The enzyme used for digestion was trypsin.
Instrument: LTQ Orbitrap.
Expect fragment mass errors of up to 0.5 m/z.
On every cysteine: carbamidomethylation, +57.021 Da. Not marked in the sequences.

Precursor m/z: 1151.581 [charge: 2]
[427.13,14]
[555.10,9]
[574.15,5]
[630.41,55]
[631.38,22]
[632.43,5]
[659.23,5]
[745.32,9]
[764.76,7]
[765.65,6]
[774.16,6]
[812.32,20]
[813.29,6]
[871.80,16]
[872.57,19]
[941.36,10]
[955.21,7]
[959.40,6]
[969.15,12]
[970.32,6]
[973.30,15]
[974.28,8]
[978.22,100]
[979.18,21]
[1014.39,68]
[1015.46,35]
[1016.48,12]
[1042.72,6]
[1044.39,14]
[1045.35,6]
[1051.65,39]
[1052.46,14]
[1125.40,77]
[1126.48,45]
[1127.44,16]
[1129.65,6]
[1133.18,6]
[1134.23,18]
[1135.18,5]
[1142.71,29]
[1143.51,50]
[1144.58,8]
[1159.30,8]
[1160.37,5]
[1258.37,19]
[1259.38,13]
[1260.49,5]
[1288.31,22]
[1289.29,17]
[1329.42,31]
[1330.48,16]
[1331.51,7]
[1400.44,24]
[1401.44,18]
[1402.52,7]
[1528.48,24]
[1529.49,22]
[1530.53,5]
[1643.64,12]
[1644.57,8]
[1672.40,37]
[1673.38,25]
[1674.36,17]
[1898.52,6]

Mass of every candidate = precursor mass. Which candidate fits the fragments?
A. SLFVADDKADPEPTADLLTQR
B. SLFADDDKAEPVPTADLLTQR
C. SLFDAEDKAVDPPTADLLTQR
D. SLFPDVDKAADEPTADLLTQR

Chosen: D (SLFPDVDKAADEPTADLLTQR). Count the b and y ions that match: 10 for A, 9 for B, 8 for C and 21 for D.

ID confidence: almost certain
Fragment annotation:
m/z 978.22: y18++
m/z 1014.39: y9
m/z 630.41: y5
m/z 1143.51: y10
m/z 1051.65: y19++
m/z 1672.40: b16
m/z 1015.46: y9 M+1
m/z 1329.42: y12
m/z 1673.38: b16 M+1
m/z 1528.48: y14
m/z 1400.44: y13
m/z 631.38: y5 M+1
m/z 1288.31: b12
m/z 1529.49: y14 M+1
m/z 1258.37: y11
m/z 1401.44: y13 M+1
m/z 1289.29: b12 M+1
m/z 1330.48: y12 M+1
m/z 871.80: y16++
m/z 973.30: b9
m/z 427.13: b4-H2O
m/z 1044.39: b10
m/z 1259.38: y11 M+1
m/z 1643.64: y15
m/z 745.32: y6
m/z 1159.30: b11
m/z 1144.58: y10 M+1
m/z 974.28: b9 M+1
m/z 955.21: b9-H2O
m/z 764.76: y14++
m/z 774.16: b7
m/z 1045.35: b10 M+1
m/z 1898.52: b18
m/z 659.23: b6
m/z 1160.37: b11 M+1